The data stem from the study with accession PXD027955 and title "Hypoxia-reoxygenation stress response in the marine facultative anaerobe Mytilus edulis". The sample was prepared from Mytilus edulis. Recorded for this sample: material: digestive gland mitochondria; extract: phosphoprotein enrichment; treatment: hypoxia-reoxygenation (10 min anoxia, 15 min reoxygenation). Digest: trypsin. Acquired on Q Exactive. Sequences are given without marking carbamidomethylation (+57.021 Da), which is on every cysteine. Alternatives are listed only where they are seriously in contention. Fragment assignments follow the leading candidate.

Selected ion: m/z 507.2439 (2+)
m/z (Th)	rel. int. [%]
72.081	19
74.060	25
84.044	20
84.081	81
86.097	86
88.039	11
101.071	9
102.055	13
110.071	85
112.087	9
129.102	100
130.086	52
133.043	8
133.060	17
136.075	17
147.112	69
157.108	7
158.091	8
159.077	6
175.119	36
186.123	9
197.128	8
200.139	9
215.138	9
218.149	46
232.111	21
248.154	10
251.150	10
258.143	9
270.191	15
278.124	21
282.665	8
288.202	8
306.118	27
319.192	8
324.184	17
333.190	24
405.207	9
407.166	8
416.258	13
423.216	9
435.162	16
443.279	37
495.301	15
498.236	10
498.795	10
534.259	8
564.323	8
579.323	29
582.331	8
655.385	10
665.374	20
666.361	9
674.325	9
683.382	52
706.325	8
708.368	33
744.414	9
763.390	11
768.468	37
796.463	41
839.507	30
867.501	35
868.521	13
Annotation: y1 = 175.119 | y2 = 288.202 | y3 = 416.258 | y4 = 579.323 | y5 = 708.368 | y6^2 = 423.216 | b3 = 306.118 | b4 = 435.162 | y1-H2O = 157.108 | y1-NH3 = 158.091 | a1 = 84.044 | a3 = 278.124 | a4 = 407.166 | parent-H2O^2 = 498.236 | L/I immonium = 86.097 | Q immonium = 101.071 | E immonium = 102.055 | H immonium = 110.071 | R-NH3 immonium = 112.087 | Y immonium = 136.075
Sequence: [-17.0265]-QGHEYQIR (0.99)
Modified residues: cyclisation to pyroglutamate on the N-terminus | Elemental formula: C44H64N14O14 | Calculated monoisotopic mass: 1012.4726 Da | Precursor mass error: +0.6 ppm | Share of listed intensity explained: 32% | Backbone bonds with an ion: 6 of 7 | Source protein: GPR158/179 extracellular domain-containing protein (MEDL_55765, A0A8S3UBG0)
Further peaks fit a co-eluting peptide: RIPQSTLAK (2+), giving y1 = 147.112 | y2 = 218.149 | b2 = 270.191 | b4 = 495.301 | b5 = 582.331 | b6 = 683.382 | b7 = 796.463 | b8 = 867.501